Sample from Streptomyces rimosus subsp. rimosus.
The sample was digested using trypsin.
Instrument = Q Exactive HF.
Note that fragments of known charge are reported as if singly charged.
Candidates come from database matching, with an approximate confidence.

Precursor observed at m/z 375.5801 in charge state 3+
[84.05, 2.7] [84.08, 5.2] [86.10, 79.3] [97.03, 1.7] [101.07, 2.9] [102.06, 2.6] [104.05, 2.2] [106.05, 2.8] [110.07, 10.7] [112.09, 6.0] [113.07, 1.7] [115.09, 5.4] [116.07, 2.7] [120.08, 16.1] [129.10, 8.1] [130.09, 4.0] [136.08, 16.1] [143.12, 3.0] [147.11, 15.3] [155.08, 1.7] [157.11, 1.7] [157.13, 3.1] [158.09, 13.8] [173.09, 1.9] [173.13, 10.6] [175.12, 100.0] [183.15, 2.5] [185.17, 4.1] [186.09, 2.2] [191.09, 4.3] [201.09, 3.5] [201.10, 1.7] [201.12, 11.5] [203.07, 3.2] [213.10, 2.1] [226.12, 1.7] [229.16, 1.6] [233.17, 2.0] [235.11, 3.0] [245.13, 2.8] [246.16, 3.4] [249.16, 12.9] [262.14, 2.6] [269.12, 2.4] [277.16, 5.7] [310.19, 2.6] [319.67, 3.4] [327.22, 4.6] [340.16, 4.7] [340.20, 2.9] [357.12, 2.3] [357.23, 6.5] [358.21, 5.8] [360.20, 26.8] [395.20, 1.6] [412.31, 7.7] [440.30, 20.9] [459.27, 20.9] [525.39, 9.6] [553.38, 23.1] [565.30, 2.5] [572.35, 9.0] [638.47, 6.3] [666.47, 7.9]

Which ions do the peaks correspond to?
84.05: immonium Q-NH3, 86.10: immonium L/I, 101.07: immonium Q, 112.09: immonium R-NH3, 157.11: y1-H2O, 158.09: y1-NH3, 175.12: y1, 186.09: int. GQ, 310.19: b3-NH3, 327.22: b3, 360.20: y3, 412.31: a4, 440.30: b4, 459.27: y4, 525.39: a5, 553.38: b5, 572.35: y5, 638.47: a6, 666.47: b6

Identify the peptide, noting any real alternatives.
{"RGLLLLVGQR": "99%"}